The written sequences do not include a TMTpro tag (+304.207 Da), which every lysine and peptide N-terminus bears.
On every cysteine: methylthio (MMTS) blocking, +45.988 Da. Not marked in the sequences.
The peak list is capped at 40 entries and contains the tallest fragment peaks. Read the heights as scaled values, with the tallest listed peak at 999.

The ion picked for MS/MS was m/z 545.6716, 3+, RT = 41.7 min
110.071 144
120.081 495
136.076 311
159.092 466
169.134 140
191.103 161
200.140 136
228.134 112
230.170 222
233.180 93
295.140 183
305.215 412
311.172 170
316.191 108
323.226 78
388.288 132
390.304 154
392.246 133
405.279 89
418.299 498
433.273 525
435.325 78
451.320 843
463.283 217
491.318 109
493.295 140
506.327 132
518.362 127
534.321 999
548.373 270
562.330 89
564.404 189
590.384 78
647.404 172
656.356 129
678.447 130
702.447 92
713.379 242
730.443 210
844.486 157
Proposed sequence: GTAPVNLNIK, confident
Modifications: only the fixed ones
Chemical formula: C61[13C]14H129N15[15N]4O20
Backbone bonds with an ion: 7 of 9
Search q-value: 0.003
Protein: Pre-mRNA 3'-end-processing factor FIP1 (FIP1L1, Q6UN15)
Stretches of unproven order: G1-T2, P4-V5
Marked peaks: 305.215 is intact tag, 311.172 is internal PVN, 451.320 is y1, 463.283 is b2, 506.327 is a3, 534.321 is b3, 564.404 is y2, 678.447 is y3, 702.447 is a5, 730.443 is b5, 844.486 is b6

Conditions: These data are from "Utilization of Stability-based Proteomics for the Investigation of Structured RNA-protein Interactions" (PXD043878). Species of origin: Homo sapiens. Recorded for this sample: strain: LNCaP; material: nuclear lysate. Digestion protease: trypsin. Fragment spectra were generated by HCD and measured on Orbitrap Exploris 480.